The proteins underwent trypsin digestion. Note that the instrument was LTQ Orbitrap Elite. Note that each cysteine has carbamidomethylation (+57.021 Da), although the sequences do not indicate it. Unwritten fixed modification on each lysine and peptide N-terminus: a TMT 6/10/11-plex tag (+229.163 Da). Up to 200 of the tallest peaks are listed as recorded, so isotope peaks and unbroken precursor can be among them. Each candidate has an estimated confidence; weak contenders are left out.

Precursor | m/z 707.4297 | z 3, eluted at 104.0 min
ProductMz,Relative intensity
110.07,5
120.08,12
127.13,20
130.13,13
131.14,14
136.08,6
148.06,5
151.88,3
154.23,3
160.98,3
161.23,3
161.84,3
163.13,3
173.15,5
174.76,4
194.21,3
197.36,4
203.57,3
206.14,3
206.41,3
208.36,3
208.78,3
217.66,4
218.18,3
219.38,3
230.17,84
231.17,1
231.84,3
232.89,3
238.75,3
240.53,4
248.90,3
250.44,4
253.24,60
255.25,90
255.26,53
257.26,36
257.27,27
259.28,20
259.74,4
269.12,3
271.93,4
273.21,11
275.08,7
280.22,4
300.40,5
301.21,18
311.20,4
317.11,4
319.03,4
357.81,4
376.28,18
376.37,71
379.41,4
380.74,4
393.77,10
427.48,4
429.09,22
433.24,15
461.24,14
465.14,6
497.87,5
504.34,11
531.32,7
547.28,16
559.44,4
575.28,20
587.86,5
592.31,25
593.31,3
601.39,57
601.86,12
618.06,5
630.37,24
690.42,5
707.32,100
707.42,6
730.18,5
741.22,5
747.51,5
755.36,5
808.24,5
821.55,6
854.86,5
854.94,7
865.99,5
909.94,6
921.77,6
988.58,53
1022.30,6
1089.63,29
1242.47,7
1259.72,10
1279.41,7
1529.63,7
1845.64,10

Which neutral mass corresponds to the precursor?
Computed: 2119.267 Da. Method: (m/z − 1.00728) × 3.

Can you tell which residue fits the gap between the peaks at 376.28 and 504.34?
gap=128.06; residue=glutamine (Q); residue mass=128.06

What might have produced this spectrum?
{"KAQSDTLGFIPQK": 0.98}

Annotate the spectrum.
whole tag at 230.17; y3 at 601.39; b5 at 988.58; b6 at 1089.63; b8++ at 630.37; reporter ion at 127.13; y1 at 376.28; reporter ion at 131.14; reporter ion at 130.13; immonium F at 120.08; b7++ at 601.86; y2 at 504.34; b3++ at 393.77; a1 at 559.44; whole tag isotope at 231.17

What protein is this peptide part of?
Proteasome activator subunit 4a (A0A3Q2CMG1), residues 3 to 15.

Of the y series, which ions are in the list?
y1, y2 and y3.

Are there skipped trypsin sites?
Uncut after K1; total 1.